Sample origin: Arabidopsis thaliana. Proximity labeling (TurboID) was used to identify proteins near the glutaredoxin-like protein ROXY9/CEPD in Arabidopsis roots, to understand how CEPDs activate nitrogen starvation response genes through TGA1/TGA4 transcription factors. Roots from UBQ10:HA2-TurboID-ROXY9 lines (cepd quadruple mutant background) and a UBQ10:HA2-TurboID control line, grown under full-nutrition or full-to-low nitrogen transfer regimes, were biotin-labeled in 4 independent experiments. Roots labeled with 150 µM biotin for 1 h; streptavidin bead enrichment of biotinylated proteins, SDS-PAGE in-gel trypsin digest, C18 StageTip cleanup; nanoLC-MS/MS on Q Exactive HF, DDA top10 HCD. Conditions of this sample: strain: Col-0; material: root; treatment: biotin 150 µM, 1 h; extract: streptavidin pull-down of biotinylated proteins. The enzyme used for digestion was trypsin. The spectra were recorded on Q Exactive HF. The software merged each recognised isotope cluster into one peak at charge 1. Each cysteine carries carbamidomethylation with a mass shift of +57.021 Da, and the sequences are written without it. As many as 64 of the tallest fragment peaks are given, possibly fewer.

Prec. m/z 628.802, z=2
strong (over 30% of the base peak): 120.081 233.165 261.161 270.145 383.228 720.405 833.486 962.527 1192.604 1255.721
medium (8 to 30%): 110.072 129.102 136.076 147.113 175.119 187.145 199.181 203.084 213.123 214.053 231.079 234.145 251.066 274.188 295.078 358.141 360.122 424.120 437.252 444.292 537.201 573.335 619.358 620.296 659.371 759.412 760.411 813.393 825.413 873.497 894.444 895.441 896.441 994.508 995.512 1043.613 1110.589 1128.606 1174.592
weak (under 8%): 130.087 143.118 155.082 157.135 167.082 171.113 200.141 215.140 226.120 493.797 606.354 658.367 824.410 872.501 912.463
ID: M(ox)M(ox)ELFEGLVR
ID confidence: confident
Chemical formula: C54H89N13O17S2
Monoisotopic mass: 1255.5941 Da
Intensity explained: 32%
Bond coverage: 7 of 9
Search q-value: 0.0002
Precursor neutral mass: 1255.589 Da
Order not fixed by the main ion series: G7-L8
Fragment assignments: immonium F = 120.081, y1 = 175.119, b2-CH4SO = 231.079, y2 = 274.188, b2 = 295.078, b3-CH4SO = 360.122, b3 = 424.120, y4 = 444.292, b4 = 537.201, y5 = 573.335, p-NH3^2 = 620.296, y6 = 720.405, y7 = 833.486, y8 = 962.527